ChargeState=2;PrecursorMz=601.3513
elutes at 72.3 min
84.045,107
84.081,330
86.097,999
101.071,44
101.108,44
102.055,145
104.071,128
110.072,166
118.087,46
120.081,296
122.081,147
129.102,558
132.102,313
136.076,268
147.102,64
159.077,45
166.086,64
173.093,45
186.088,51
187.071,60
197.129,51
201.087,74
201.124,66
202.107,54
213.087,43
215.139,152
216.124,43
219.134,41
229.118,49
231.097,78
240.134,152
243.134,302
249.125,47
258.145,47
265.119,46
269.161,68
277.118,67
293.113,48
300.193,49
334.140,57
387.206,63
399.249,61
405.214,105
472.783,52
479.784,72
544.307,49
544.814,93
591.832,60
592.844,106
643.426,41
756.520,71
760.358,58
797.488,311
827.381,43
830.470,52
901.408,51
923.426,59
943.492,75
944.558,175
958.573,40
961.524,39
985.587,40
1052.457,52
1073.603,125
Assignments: [(132.102, "y1"), (797.488, "y7"), (399.249, "y7^2+"), (944.558, "y8"), (472.783, "y8^2+"), (1073.603, "y9"), (258.145, "b2"), (405.214, "b3"), (240.134, "b2-18"), (387.206, "b3-18"), (101.108, "a1"), (592.844, "p-17^2+"), (84.045, "imm(E-18)"), (84.081, "imm(K-17)"), (86.097, "imm(L/I)"), (102.055, "imm(E)"), (120.081, "imm(F)")]
Top hit: KEFPELVARI, probability 90%
Elemental formula: C56H92N14O15
Share of listed intensity explained: 47%
Protein: Protein ecdysoneless homolog (ECD, O95905)
Protein positions: 100-109
Observed mass: 1200.688 Da
Stretches of unproven order: P4-R9

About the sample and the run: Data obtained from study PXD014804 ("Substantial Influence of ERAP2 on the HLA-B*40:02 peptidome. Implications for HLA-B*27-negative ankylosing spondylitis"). Sample source (organism): Homo sapiens. The sample: strain: HMy2.C1R transfected with HLA-B*40:02; material: B lymphoblastoid cells; extract: HLA class I-bound peptides (W6/32 immunoaffinity, acid elution). Peptides analyzed as is, no protease digest. Instrument: Q Exactive, HCD.